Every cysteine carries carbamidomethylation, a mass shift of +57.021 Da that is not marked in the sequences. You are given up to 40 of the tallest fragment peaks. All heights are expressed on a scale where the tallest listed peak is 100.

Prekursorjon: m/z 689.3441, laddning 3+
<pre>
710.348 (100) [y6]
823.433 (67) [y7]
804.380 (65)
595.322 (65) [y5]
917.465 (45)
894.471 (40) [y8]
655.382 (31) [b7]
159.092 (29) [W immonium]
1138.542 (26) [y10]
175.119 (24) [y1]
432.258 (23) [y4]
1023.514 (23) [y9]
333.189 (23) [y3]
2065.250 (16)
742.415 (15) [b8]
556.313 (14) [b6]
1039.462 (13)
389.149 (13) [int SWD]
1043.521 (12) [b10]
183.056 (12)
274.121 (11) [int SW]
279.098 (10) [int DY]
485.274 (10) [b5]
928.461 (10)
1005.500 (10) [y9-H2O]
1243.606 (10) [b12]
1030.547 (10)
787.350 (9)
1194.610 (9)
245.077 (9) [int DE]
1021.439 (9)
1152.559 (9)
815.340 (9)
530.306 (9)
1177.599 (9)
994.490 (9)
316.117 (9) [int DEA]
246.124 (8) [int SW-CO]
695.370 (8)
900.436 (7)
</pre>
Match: GGKLEAVSWDEALDYVASR
Posterior probability: 0.99
Modifications: none; Molecular formula: C91H140N24O31; Error: -0.6 ppm; Matched intensity: 69%; Cleavages seen: 13 of 18; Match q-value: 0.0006; Source protein: Formate dehydrogenase subunit alpha (fdhF, A0A7H8UAY9); Location: 72-90; Order taken from the database: G1-E5, A17-S18

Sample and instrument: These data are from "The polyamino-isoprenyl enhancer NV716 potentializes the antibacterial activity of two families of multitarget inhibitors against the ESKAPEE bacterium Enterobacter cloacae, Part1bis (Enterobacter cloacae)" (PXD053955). The sample was obtained from Enterobacter cloacae. The sample was digested using trypsin. The experiment used Q Exactive Plus as its mass spectrometer. The software merged each recognised isotope cluster into one peak at charge 1.